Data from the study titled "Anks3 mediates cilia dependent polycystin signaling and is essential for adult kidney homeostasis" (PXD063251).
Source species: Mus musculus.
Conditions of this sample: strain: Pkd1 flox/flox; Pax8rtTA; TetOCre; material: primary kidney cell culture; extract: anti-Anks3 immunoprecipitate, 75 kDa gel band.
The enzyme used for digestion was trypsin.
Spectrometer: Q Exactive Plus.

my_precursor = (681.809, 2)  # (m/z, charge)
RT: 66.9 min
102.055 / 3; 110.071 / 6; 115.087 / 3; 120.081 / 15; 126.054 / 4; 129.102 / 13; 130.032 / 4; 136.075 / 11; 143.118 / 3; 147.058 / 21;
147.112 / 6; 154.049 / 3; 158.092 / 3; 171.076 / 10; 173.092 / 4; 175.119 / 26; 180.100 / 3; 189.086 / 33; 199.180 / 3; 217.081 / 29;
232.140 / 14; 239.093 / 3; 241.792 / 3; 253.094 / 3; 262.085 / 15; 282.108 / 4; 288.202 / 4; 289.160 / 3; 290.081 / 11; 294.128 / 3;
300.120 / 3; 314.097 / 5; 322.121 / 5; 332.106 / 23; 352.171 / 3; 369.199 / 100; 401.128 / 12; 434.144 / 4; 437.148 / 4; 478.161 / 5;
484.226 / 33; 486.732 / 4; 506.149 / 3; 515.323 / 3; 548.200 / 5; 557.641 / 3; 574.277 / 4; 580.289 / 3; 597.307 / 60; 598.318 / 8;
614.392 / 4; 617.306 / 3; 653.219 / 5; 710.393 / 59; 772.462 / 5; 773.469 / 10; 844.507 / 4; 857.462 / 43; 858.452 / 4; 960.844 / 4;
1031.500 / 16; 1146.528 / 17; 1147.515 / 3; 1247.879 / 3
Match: SEDC(+71.04)FILDHGR
How sure: 90%
Next best: none
Calculated mass: 1361.6034 Da
Source protein: Gelsolin (Gsn, P13020)
Location: 326-336
Interpreted peaks:
102.055 / 3 (immonium E); 110.071 / 6 (immonium H); 115.087 / 3 (none); 120.081 / 15 (immonium F); 126.054 / 4 (none); 129.102 / 13 (none); 130.032 / 4 (none); 136.075 / 11 (none); 143.118 / 3 (none); 147.058 / 21 (none);
147.112 / 6 (none); 154.049 / 3 (none); 158.092 / 3 (y1-17); 171.076 / 10 (none); 173.092 / 4 (none); 175.119 / 26 (y1); 180.100 / 3 (none); 189.086 / 33 (a2); 199.180 / 3 (none); 217.081 / 29 (b2);
232.140 / 14 (y2); 239.093 / 3 (none); 241.792 / 3 (none); 253.094 / 3 (int(DH)); 262.085 / 15 (int(DC(+71.04)-28)); 282.108 / 4 (none); 288.202 / 4 (none); 289.160 / 3 (none); 290.081 / 11 (int(DC(+71.04))); 294.128 / 3 (int(C(+71.04)F-28));
300.120 / 3 (none); 314.097 / 5 (b3-18); 322.121 / 5 (int(C(+71.04)F)); 332.106 / 23 (b3); 352.171 / 3 (y3-17); 369.199 / 100 (y3); 401.128 / 12 (none); 434.144 / 4 (none); 437.148 / 4 (int(DC(+71.04)F)); 478.161 / 5 (a4);
484.226 / 33 (y4); 486.732 / 4 (none); 506.149 / 3 (b4); 515.323 / 3 (none); 548.200 / 5 (none); 557.641 / 3 (none); 574.277 / 4 (none); 580.289 / 3 (y5-17); 597.307 / 60 (y5); 598.318 / 8 (none);
614.392 / 4 (none); 617.306 / 3 (none); 653.219 / 5 (b5); 710.393 / 59 (y6); 772.462 / 5 (none); 773.469 / 10 (none); 844.507 / 4 (none); 857.462 / 43 (y7); 858.452 / 4 (none); 960.844 / 4 (none);
1031.500 / 16 (y8); 1146.528 / 17 (y9); 1147.515 / 3 (none); 1247.879 / 3 (none)